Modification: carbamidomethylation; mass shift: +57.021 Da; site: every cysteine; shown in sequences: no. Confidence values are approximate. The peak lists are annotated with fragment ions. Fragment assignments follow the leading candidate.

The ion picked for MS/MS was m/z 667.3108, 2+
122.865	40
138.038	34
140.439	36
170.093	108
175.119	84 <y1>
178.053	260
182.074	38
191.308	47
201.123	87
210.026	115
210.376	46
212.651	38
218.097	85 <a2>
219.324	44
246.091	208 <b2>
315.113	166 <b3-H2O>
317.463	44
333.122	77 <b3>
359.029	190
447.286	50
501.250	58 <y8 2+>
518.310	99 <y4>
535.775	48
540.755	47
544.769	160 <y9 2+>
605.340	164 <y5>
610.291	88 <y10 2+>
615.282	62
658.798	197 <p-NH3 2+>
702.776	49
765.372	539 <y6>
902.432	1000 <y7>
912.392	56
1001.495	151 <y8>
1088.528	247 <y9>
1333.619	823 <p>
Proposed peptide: NMSVHCSPVFR
Estimated confidence: confident
Competing matches: none in contention
PTMs: only the fixed ones
Formula: C56H88N18O16S2
Bonds covered: 8 of 10
Precursor neutral mass: 1332.607 Da
Residues the ladder does not order: P8-F10

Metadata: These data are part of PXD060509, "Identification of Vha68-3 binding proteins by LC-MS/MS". The sample was taken from Drosophila melanogaster. HA-tag immunoprecipitation from transfected S2 cells; SDS-PAGE, in-gel trypsin digestion, StageTip desalting; Easy-nLC 1200 C18 nanoLC, Orbitrap Fusion Lumos DDA with HCD; label-free quantification. Sample details: strain: S2 cell line; material: cells; extract: anti-HA immunoprecipitate, in-gel digest. Proteins were cut into peptides with trypsin. Tandem mass spectra were obtained on Orbitrap Fusion Lumos. These are deconvoluted peaks, so an ion of higher charge, the precursor included, can appear at its 1+ m/z.